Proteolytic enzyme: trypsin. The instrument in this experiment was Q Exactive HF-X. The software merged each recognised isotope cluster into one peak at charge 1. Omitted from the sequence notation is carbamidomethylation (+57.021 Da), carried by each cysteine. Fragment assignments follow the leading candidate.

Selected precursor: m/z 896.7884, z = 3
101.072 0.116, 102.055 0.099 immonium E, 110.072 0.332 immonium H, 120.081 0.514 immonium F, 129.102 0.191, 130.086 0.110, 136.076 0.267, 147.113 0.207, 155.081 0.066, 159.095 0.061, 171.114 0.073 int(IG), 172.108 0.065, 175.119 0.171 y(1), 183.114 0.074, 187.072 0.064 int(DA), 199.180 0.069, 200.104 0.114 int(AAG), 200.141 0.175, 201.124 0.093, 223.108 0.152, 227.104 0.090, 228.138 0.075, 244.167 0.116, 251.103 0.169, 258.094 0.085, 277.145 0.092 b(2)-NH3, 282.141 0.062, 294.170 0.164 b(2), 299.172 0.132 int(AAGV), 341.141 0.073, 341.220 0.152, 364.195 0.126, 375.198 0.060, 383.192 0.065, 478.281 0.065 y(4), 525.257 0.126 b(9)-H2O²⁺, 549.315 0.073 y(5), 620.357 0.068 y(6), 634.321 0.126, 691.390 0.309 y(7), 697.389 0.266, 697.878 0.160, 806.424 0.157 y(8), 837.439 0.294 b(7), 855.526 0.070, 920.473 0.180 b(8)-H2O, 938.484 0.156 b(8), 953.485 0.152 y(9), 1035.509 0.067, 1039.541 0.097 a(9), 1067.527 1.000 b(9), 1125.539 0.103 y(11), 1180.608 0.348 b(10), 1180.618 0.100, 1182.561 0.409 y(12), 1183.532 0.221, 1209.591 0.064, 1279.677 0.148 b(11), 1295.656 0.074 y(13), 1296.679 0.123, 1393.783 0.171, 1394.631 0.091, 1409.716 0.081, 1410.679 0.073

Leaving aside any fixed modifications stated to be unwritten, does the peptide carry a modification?
None.

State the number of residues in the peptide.
The peptide has 25 residues.

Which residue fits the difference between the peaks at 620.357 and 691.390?
The step is 71.033; alanine (A) has residue mass 71.037 and matches it.

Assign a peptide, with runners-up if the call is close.
HRPLAFDTELVNIGGDFDAAAGVFR
Probability correct: 99%
Alternatives: -

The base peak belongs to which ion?
m/z 1067.527 represents b(9), namely the first 9 residues (HRPLAFDTE), charge 1+.

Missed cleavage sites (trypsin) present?
None.

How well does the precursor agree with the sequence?
The theoretical value, m/z 896.7891, yields a relative error of -0.8 ppm.

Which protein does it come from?
Complement C1q tumor necrosis factor-related protein 4 (C1qtnf4, A6HN85), residues 196 to 220.